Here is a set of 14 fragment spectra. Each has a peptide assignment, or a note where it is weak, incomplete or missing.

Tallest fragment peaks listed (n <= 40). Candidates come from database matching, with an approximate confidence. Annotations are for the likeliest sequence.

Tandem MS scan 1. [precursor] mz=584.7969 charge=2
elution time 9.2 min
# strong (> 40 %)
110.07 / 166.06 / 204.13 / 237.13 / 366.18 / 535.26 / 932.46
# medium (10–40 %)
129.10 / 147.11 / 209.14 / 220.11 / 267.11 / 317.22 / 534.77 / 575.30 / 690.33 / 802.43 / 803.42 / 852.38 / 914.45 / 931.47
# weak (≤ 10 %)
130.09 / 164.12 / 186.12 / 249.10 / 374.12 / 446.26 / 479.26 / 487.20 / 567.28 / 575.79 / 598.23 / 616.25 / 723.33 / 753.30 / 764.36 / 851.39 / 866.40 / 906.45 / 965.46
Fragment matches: 147.11 (y1 +K), 204.13 (y2 +G), 317.22 (y3 +I), 446.26 (y4 +E), 575.30 (y5 +E), 690.33 (y6 +N[Deamidated]), 803.42 (y7 +L), 932.46 (y8 +E), 535.26 (y9++ +H), 237.13 (b2 +VH), 366.18 (b3 +E), 479.26 (b4 +L), 723.33 (b6 +N[Deamidated]E), 852.38 (b7 +E), 965.46 (b8 +I), 129.10 (y1-H2O), 130.09 (y1-NH3), 186.12 (y2-H2O), 914.45 (y8-H2O), 209.14 (a2), 575.79 (parent-H2O++), 249.10 (internal HE-H2O), 267.11 (internal HE), 374.12 (internal N[Deamidated]EE), 487.20 (internal ELN[Deamidated]E), 110.07 (immonium H)
Candidates:
  VHELN[Deamidated]EEIGK | 99%
Modifications: deamidation on N5
Order taken from the database: none

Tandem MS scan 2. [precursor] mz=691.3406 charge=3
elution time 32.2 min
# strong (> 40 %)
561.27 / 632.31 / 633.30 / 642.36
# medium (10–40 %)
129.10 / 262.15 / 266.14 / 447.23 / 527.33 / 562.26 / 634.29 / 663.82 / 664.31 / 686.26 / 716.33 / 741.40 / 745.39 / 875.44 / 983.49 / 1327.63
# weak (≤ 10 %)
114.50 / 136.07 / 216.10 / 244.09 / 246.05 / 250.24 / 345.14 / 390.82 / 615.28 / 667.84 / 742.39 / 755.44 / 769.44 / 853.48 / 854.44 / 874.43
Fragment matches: 262.15 (y2 +SR), 447.23 (y4 +AN), 561.27 (y5 +N), 632.31 (y6 +A), 745.39 (y7 +I), 874.43 (y8 +E), 527.33 (b4), 642.36 (b5 +D), 854.44 (b7 +PN[Deamidated]), 983.49 (b8 +E), 1327.63 (b11 +TNE), 664.31 (b11++), 615.28 (y6-NH3), 216.10 (internal TN), 244.09 (internal NE), 345.14 (internal ETN), 686.26 (internal PN[Deamidated]ETNE)
Candidates:
  KVWLDPN[Deamidated]ETNEIANANSR | 95%
Modifications: deamidation on N7
Order taken from the database: K1-L4, P6-N7, T9-N10, A15-N16, S17-R18

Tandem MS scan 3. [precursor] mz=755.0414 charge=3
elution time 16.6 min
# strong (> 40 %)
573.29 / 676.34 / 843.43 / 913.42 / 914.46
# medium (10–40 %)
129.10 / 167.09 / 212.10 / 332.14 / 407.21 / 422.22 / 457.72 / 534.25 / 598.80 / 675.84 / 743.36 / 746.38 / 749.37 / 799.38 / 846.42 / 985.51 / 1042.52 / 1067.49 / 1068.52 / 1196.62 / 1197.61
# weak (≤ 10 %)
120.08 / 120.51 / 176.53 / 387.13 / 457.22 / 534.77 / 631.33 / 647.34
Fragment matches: 746.38 (y6), 843.43 (y7 +P), 422.22 (y7++), 914.46 (y8 +A), 985.51 (y9 +A), 1042.52 (y10 +G), 1196.62 (y12 +PG), 598.80 (y12++), 675.84 (y14++ +PG), 332.14 (b2 +[Carbamidomethyl]-HH), 573.29 (b4 +LQ), 799.38 (b6 +PE), 913.42 (b7 +N), 457.22 (b7++), 1067.49 (b9 +PG), 534.25 (b9++), 167.09 (a1), 749.37 (parent-NH3+++), 212.10 (internal NP), 676.34 (y14++ isotope)
Candidates:
  [Carbamidomethyl]-HHLQPENPGPGGAAPSLEQNR | 20%
  HH[Carbamidomethyl]LQPENPGPGGAAPSLEQNR | 10%
  H[Carbamidomethyl]HLQPENPGPGGAAPSLEQNR | 10%
These differ only in where the modification sits.

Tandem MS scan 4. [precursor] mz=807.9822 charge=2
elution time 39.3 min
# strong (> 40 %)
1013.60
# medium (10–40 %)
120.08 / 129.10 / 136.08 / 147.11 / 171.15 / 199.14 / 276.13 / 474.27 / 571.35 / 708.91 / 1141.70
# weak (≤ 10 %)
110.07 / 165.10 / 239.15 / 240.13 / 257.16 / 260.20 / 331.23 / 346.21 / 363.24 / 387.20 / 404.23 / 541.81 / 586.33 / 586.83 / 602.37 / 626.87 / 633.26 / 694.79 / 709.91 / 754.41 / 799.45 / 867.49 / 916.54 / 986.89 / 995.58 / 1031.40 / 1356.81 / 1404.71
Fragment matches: 147.11 (y1 +K), 260.20 (y2 +L), 331.23 (y3 +A), 916.54 (y10), 1013.60 (y11 +P), 1141.70 (y12 +K), 571.35 (y12++), 708.91 (y14++ +FQ), 199.14 (b2 +VV), 346.21 (b3 +F), 474.27 (b4 +Q), 602.37 (b5 +K), 586.33 (b12++), 129.10 (y1-H2O), 995.58 (y11-H2O), 626.87 (y13-NH3++), 541.81 (b11-H2O++), 171.15 (a2), 257.16 (internal QK), 276.13 (internal FQ), 404.23 (internal FQK), 120.08 (immonium F), 586.83 (b12++ isotope)
Candidates:
  VVFQKPSGVSAALALK | 99%
Modifications: none
Order taken from the database: S7-A12

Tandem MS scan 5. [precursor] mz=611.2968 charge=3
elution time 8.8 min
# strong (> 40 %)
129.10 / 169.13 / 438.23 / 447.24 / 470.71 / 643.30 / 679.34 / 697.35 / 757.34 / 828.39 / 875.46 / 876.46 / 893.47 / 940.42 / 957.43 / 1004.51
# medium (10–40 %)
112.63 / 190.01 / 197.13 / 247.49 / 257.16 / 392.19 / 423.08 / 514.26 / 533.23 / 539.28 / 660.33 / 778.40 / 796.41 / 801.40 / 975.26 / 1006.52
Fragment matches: no ion series assigned
Candidates: unassigned

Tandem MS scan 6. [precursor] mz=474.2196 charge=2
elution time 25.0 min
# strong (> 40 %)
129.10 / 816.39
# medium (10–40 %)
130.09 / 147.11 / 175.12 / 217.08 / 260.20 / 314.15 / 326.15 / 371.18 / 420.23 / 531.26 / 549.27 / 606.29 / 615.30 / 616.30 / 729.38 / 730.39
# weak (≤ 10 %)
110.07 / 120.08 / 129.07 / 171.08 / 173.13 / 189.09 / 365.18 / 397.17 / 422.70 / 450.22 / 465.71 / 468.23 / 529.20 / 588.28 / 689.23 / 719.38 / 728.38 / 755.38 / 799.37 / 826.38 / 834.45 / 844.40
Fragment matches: 147.11 (y1 +K), 260.20 (y2 +L), 420.23 (y3 +C[Carbamidomethyl]), 549.27 (y4 +E), 606.29 (y5 +G), 719.38 (y6 +L), 816.39 (y7 +D[Dehydrated]), 129.10 (y1-H2O), 130.09 (y1-NH3), 531.26 (y4-H2O), 588.28 (y5-H2O), 799.37 (y7-NH3), 314.15 (a3), 465.71 (parent-NH3++), 397.17 (internal D[Dehydrated]LGE)
Candidates:
  MD[Dehydrated]LGEC[Carbamidomethyl]LK | 90%
Modifications: dehydration on D2 and carbamidomethylation on C6
Order taken from the database: none

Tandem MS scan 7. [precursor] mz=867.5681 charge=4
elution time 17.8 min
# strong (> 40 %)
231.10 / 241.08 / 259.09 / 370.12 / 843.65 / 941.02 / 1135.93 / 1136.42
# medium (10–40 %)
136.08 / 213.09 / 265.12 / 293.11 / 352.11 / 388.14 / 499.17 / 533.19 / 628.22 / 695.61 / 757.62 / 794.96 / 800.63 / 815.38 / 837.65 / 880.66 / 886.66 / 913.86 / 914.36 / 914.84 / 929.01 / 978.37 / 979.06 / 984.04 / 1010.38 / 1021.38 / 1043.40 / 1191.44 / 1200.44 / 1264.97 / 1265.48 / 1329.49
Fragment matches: 1010.38 (y7), 913.86 (y14++), 978.37 (y15++ +E), 695.61 (y16+++ +E), 1135.93 (y18++ +GE), 757.62 (y18+++), 1200.44 (y19++ +E), 800.63 (y19+++), 1264.97 (y20++ +E), 843.65 (y20+++), 1329.49 (y21++ +E), 886.66 (y21+++), 941.02 (y22+++ +Y), 984.04 (y23+++ +E), 259.09 (b2 +EE), 388.14 (b3 +E), 1191.44 (y19-H2O++), 241.08 (b2-H2O), 370.12 (b3-H2O), 499.17 (b4-H2O), 628.22 (b5-H2O), 231.10 (a2), 265.12 (internal EY-CO), 293.11 (internal EY), 136.08 (immonium Y), 914.36 (y14++ isotope), 1265.48 (y20++ isotope)
Candidates:
  EEEEEYEEEGEEEGEKEEEDDHMEYC[Carbamidomethyl]R selected as M+1 | 90%
Modifications: carbamidomethylation on C26
Order taken from the database: G10-E11, G14-D20, D21-R27

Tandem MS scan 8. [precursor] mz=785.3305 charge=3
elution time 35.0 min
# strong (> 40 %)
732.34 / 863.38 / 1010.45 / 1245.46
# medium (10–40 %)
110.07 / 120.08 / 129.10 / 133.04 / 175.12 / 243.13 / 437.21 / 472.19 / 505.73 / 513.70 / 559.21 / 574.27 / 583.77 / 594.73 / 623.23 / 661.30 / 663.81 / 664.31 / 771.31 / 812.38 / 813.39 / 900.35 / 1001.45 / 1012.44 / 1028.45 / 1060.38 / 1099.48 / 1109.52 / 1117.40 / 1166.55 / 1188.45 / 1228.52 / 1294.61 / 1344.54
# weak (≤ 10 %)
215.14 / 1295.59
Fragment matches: 175.12 (y1 +R), 437.21 (y3 +FD), 574.27 (y4 +H), 661.30 (y5 +S), 732.34 (y6 +A), 863.38 (y7 +M), 1010.45 (y8 +F), 505.73 (y8++), 1109.52 (y9 +V), 1166.55 (y10 +G), 583.77 (y10++), 1294.61 (y12 +GA), 472.19 (b3 +[Delta:H(2)C(2)]-REC[Carbamidomethyl]), 771.31 (b6 +PSD), 900.35 (b7 +E), 1060.38 (b8 +C[Carbamidomethyl]), 1117.40 (b9 +G), 559.21 (b9++), 1188.45 (b10 +A), 594.73 (b10++), 1245.46 (b11 +G), 623.23 (b11++), 1344.54 (b12 +V), 110.07 (immonium H), 120.08 (immonium F), 133.04 (immonium C(cam))
Candidates:
  [Delta:H(2)C(2)]-REC[Carbamidomethyl]PSDEC[Carbamidomethyl]GAGVFMASHFDR | 75%

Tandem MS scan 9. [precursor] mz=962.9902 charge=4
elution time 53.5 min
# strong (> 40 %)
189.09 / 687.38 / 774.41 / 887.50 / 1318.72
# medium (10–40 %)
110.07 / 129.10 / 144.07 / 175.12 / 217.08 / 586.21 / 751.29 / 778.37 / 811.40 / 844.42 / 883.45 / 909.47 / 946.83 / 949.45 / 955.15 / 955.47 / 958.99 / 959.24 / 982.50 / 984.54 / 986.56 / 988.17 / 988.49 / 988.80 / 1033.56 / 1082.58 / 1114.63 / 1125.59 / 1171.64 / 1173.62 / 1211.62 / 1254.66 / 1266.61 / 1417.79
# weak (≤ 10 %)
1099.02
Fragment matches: 175.12 (y1 +R), 687.38 (y6), 774.41 (y7 +S), 887.50 (y8 +I), 986.56 (y9 +V), 1114.63 (y10 +Q), 1171.64 (y11 +G), 1318.72 (y12 +F), 1417.79 (y13 +V), 1254.66 (y23++), 946.83 (y26+++ +TTK), 984.54 (y27+++ +I), 1033.56 (y28+++ +F), 1082.58 (y29+++ +F), 1211.62 (y33+++), 217.08 (b2 +DT), 751.29 (b7), 778.37 (b21+++), 811.40 (b22+++ +V), 844.42 (b23+++ +V), 955.15 (b26+++ +FGQ), 988.17 (b27+++ +V), 586.21 (b6-H2O), 189.09 (a2), 110.07 (immonium H)
Candidates:
  DTN[Deamidated]GSQFFITTKPTPHLDGHHVVFGQVISGQEVVR | 80%

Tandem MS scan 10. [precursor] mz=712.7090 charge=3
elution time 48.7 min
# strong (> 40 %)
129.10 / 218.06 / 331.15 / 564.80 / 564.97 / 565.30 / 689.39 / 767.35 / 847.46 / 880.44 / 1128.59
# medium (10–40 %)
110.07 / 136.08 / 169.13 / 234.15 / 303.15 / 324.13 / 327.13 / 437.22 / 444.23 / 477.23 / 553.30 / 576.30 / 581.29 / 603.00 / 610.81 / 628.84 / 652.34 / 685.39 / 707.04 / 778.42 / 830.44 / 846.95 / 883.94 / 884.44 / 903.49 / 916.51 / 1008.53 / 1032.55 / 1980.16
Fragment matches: 234.15 (y2 +SK), 477.23 (y4 +NE), 576.30 (y5 +V), 689.39 (y6 +L), 916.51 (y8 +NI), 1128.59 (y10 +PD), 564.80 (y10++), 628.84 (y11++ +K), 685.39 (y12++ +I), 778.42 (y14++ +AD), 846.95 (y15++ +H), 903.49 (y16++ +L), 218.06 (b2 +CN), 331.15 (b3 +I), 444.23 (b4 +L), 581.29 (b5 +H), 767.35 (b7 +AD), 880.44 (b8 +I), 1008.53 (b9 +K), 553.30 (b10++ +P), 610.81 (b11++ +D), 830.44 (b15++), 129.10 (y1-H2O), 303.15 (a3), 707.04 (parent-NH3+++), 324.13 (internal HAD), 327.13 (internal PDN), 437.22 (internal LHAD), 110.07 (immonium H), 565.30 (y10++ isotope), 847.46 (y15++ isotope)
Candidates:
  CNILHADIKPDNILVNESK | 99%
Modifications: none
Order taken from the database: C1-N2, A6-D7, N12-I13, N16-E17, S18-K19

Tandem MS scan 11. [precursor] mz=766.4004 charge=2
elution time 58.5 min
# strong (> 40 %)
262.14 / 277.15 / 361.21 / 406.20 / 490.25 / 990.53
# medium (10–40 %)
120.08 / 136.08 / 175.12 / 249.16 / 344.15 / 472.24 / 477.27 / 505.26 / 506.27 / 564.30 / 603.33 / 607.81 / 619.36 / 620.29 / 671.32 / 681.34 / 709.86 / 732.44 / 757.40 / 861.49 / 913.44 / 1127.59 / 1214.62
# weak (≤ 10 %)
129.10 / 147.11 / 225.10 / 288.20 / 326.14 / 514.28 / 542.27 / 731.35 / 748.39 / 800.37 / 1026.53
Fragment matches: 175.12 (y1 +R), 288.20 (y2 +L), 506.27 (y4 +SM), 619.36 (y5 +I), 732.44 (y6 +I), 861.49 (y7 +E), 990.53 (y8 +E), 1127.59 (y9 +H), 564.30 (y9++), 1214.62 (y10 +S), 607.81 (y10++), 681.34 (y11++ +F), 709.86 (y12++ +G), 542.27 (b5), 671.32 (b6 +E), 800.37 (b7 +E), 913.44 (b8 +I), 1026.53 (b9 +I), 514.28 (a5), 757.40 (parent-H2O++), 225.10 (internal SH), 120.08 (immonium F)
Candidates:
  LGFSHEEIISMLR | 99%
Modifications: none
Order taken from the database: S10-M11

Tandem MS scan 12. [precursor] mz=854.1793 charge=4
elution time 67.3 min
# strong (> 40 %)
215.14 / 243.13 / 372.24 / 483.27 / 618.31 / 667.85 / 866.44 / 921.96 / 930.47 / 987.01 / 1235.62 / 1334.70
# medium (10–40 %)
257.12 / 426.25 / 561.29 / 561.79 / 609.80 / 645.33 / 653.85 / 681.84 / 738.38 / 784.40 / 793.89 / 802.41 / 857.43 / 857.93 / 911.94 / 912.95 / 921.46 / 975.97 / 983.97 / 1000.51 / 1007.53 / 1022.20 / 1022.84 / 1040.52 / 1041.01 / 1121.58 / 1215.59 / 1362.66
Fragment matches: 1235.62 (y13), 618.31 (y13++), 1334.70 (y14 +V), 667.85 (y14++), 561.79 (b10++), 983.97 (b18++), 1040.52 (b19++ +I), 609.80 (y13-NH3++)
Candidates:
  DFIKN[Deamidated]MITGTSQADC[Carbamidomethyl]AVLIVAAGVGEFEAGISK | 15%
  DFIKNMITGTSQ[Deamidated]ADC[Carbamidomethyl]AVLIVAAGVGEFEAGISK | 10%

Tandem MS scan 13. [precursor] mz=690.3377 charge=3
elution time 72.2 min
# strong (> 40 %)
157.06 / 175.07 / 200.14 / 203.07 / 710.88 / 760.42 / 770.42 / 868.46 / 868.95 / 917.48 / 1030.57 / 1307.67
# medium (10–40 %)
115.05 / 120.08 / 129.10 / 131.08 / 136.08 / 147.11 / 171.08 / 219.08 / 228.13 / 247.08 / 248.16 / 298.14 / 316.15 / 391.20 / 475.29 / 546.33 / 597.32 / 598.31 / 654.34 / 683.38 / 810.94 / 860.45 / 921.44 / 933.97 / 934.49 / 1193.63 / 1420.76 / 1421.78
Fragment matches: 147.11 (y1 +K), 248.16 (y2 +T), 475.29 (y4 +QV), 546.33 (y5 +A), 683.38 (y6 +H), 770.42 (y7 +S), 917.48 (y8 +F), 1030.57 (y9 +I), 1193.63 (y10 +Y), 597.32 (y10++), 1307.67 (y11 +N), 654.34 (y11++), 1420.76 (y12 +L), 710.88 (y12++), 760.42 (y13++ +V), 810.94 (y14++ +T), 868.46 (y15++ +N[Deamidated]), 933.97 (y16++ +M), 203.07 (b2 +SD), 129.10 (y1-H2O), 175.07 (a2), 200.14 (internal LN-CO), 219.08 (internal DM-CO), 228.13 (internal LN), 247.08 (internal DM), 298.14 (internal N[Deamidated]TV-H2O), 316.15 (internal N[Deamidated]TV), 391.20 (internal LNY), 120.08 (immonium F), 136.08 (immonium Y), 868.95 (y15++ isotope)
Candidates:
  SDMN[Deamidated]TVLNYIFSHAQVTK | 99%
Modifications: deamidation on N4
Order taken from the database: S1-D2, Q15-V16

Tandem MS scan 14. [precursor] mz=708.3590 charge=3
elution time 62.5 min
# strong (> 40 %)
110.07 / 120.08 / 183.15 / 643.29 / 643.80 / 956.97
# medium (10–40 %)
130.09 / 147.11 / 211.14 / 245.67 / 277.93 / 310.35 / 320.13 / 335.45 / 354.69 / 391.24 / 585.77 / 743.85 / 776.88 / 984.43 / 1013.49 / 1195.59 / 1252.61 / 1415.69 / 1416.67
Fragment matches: 147.11 (y1 +K), 391.24 (y3 +ML), 1195.59 (y10), 1252.61 (y11 +G), 1415.69 (y12 +Y), 776.88 (y13++ +H), 956.97 (y17++), 1013.49 (y18++ +L), 211.14 (b2 +PL), 354.69 (b7++), 743.85 (b14++), 130.09 (y1-NH3), 183.15 (a2), 110.07 (immonium H), 120.08 (immonium F)
Candidates:
  PLGGFVHYGEVTNDFVMLK | 99%
Modifications: none
Order taken from the database: G3-V6, E10-D14, F15-V16, M17-L18

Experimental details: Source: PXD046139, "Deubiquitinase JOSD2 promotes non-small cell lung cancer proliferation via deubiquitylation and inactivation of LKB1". The sample is from Homo sapiens. Experimental condition: material: cell lysate affinity pull-down. Enzymatic digestion was performed using trypsin. Instrument = Q Exactive Plus; fragmentation = HCD.